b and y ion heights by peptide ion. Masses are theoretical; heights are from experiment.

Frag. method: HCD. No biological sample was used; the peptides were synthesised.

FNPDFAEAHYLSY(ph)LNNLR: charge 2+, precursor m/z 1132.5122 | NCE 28
1001.957	100.0 y16++
1235.582	35.0 y9
1372.641	27.0 y10
1072.519	25.0 y8
895.917	22.0 y14++
959.435	21.0 y7
1443.678	20.0 y11
1192.506	14.0 b10
262.119	13.0 b2
1305.590	12.0 b11
1643.758	12.0 y13
822.383	11.0 y13++
1029.443	11.0 b9
175.119	6.0 y1
872.403	6.0 y6
1572.721	6.0 y12
629.373	5.0 y5
821.346	5.0 b7
288.203	4.0 y2
686.824	3.0 y10++

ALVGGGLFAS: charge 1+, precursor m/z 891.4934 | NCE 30
455.261	100.0 b6
568.345	66.0 b7
185.128	36.0 b2
715.414	32.0 b8
398.240	22.0 b5
437.239	22.0 y4
324.155	20.0 y3
284.197	18.0 b3
341.218	17.0 b4
608.304	13.0 y7
786.451	12.0 b9

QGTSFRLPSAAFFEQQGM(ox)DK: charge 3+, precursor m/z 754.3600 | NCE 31
998.425	100.0 y8
851.356	89.0 y7
466.197	69.0 y4
722.314	51.0 y6
1116.580	48.0 b11
594.255	40.0 y5
1145.493	33.0 y9
558.793	30.0 b11++
1263.648	25.0 b12
262.140	22.0 y2
1038.496	19.0 y18++
147.113	18.0 y1
1067.007	18.0 y19++
186.087	16.0 b2
499.716	16.0 y8++
790.421	16.0 b7
987.973	15.0 y17++
1045.542	15.0 b10
523.275	14.0 b10++
632.328	12.0 b12++
409.175	11.0 y3
573.250	9.0 y9++
1216.530	8.0 y10
944.457	7.0 y16++
870.922	4.0 y15++
974.505	4.0 b9
287.135	3.0 b3
361.661	3.0 y6++
487.756	3.0 b9++
677.337	3.0 b6
395.714	2.0 b7++

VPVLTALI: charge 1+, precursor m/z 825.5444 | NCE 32
197.128	100.0 b2
581.366	86.0 b6
296.197	76.0 b3
409.281	63.0 b4
510.329	46.0 b5
694.450	25.0 b7
245.186	16.0 y2

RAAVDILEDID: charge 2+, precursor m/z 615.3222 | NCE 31
983.516	100.0 b9
626.362	62.0 b6
739.446	35.0 b7
513.278	23.0 b5
868.489	20.0 b8
370.227	13.0 b7++
247.129	12.0 y2
434.748	6.0 b8++
313.685	5.0 b6++
398.251	5.0 b4
134.045	2.0 y1
299.183	1.0 b3
362.156	1.0 y3
491.198	1.0 y4
492.261	1.0 b9++

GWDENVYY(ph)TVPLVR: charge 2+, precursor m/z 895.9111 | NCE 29
1090.533	100.0 y8
484.324	80.0 y4
927.470	32.0 y7
1189.602	26.0 y9
684.440	24.0 y6
359.135	17.0 b3
1303.645	15.0 y10
175.119	12.0 y1
244.108	12.0 b2
583.393	12.0 y5
701.289	11.0 b6
488.178	7.0 b4
545.770	6.0 y8++
602.221	5.0 b5
387.271	4.0 y3
274.187	3.0 y2
1547.714	3.0 y12
864.352	1.0 b7
1432.687	1.0 y11

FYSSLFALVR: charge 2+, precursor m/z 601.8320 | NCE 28
892.525	100.0 y8
605.377	37.0 y5
311.139	30.0 b2
805.493	26.0 y7
718.461	25.0 y6
458.309	12.0 y4
1055.588	10.0 y9
398.171	7.0 b3
175.119	4.0 y1
274.187	4.0 y2
387.271	4.0 y3
528.298	4.0 y9++
485.203	2.0 b4
598.287	2.0 b5

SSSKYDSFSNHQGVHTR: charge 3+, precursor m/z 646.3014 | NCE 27
774.353	100.0 y13++
569.315	58.3 y5
635.308	55.6 y11++
697.374	44.4 y6
684.794	36.1 b12++
692.821	36.1 y12++
417.720	25.0 y7++
881.916	22.2 y15++
620.765	13.9 b11++
668.289	13.9 b6
413.226	11.1 y3
553.262	11.1 b5
838.400	11.1 y14++
175.071	8.3 b2
175.119	8.3 y1
518.258	8.3 y9++
834.433	8.3 y7
1103.464	8.3 b10
276.167	5.6 y2
349.191	5.6 y6++
390.198	5.6 b4
474.742	5.6 y8++
591.792	5.6 y10++
831.369	5.6 b15++
989.421	5.6 b9
512.294	2.8 y4
762.839	2.8 b14++
1035.508	2.8 y9

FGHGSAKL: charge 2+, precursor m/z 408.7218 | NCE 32
132.102	100.0 y1
306.677	86.0 y6++
557.247	78.0 b6
342.156	64.0 b3
475.287	55.0 y5
335.188	51.0 y7++
486.210	44.0 b5
260.197	37.0 y2
399.178	30.0 b4
669.368	30.0 y7
343.174	23.0 b7++
612.346	23.0 y6
685.342	22.0 b7
205.097	14.0 b2
331.234	8.0 y3
418.266	6.0 y4

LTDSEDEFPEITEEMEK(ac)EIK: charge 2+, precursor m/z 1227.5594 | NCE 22
1517.740	100.0 y12
937.379	58.0 b8
1178.561	34.0 y9
1664.809	22.0 y13
790.310	20.0 b7
1276.558	15.0 b11
1077.513	8.0 y8
1291.645	8.0 y10
546.241	6.0 b5
661.268	6.0 b6
688.388	5.0 y5
389.239	3.0 y3
559.345	3.0 y4
948.471	3.0 y7
1163.474	3.0 b10
1793.851	3.0 y14
260.197	2.0 y2
417.198	2.0 b4
1062.980	2.0 y17++
1120.494	2.0 y18++

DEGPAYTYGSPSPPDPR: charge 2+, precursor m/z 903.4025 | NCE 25
272.172	100.0 y2
765.389	43.0 y7
1173.553	39.0 y11
909.442	35.0 y9
581.304	31.0 y5
1072.506	27.0 y10
781.368	21.0 y15++
633.251	18.0 b6
752.857	17.0 y14++
470.188	12.0 b5
852.421	12.0 y8
1041.416	12.0 b10
734.299	11.0 b7
897.362	8.0 b8
1336.617	8.0 y12
1225.501	5.0 b12
954.384	4.0 b9
302.098	3.0 b3
484.251	3.0 y4
668.336	3.0 y6
175.119	2.0 y1
245.077	2.0 b2
399.151	2.0 b4
668.812	1.0 y12++
1407.654	1.0 y13